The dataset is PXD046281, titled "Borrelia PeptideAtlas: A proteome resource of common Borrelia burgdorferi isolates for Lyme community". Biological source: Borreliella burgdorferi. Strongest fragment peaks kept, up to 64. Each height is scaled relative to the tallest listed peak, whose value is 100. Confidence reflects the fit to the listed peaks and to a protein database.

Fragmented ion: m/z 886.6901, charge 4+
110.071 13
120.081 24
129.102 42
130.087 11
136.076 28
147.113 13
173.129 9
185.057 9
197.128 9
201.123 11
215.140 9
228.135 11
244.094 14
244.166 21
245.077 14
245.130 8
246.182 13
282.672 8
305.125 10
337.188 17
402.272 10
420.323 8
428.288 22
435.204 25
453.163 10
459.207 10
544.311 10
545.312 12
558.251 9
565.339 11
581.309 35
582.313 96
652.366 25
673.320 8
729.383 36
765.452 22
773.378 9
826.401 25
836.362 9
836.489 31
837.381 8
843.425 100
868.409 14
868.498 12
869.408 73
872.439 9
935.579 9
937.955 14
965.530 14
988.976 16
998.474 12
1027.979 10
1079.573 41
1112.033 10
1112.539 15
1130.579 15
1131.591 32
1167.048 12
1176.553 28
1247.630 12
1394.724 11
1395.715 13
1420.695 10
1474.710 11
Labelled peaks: none
Putative peptide: none found
Precursor neutral mass: 3542.731 Da